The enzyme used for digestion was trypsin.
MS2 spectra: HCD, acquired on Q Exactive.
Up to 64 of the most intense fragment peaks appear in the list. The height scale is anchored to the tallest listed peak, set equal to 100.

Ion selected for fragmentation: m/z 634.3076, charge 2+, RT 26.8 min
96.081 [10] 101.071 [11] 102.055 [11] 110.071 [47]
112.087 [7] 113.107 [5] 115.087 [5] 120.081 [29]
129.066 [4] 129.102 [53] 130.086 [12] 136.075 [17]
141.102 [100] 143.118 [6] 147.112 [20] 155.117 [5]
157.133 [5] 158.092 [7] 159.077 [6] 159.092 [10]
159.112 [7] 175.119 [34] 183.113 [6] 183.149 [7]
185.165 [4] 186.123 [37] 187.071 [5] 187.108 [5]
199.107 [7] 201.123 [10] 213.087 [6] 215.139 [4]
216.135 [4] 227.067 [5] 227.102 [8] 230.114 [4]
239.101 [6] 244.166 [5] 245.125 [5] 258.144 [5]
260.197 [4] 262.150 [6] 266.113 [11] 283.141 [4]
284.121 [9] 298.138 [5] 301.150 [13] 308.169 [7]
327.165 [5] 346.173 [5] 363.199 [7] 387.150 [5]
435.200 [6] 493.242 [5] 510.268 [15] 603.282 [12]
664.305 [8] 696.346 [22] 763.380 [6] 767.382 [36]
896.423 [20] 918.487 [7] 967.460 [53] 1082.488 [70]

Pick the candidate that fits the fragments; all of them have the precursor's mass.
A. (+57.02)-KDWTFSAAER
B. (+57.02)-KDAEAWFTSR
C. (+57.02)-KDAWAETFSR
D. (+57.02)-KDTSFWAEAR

Candidate B.

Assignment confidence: fairly high, 85%
Interpreted peaks: 175.12 [y1], 262.15 [y2], 363.20 [y3], 510.27 [y4], 696.35 [y5], 767.38 [y6], 896.42 [y7], 967.46 [y8], 1082.49 [y9], 186.12 [b1], 301.15 [b2], 158.09 [y1-17], 245.13 [y2-17], 346.17 [y3-17], 493.24 [y4-17], 283.14 [b2-18], 284.12 [b2-17], 159.08 [int(DA-28)], 187.07 [int(DA)], 387.15 [int(DAEA)], 435.20 [int(WFT)], 102.06 [imm(E)], 112.09 [imm(R-17)], 120.08 [imm(F)], 159.09 [imm(W)]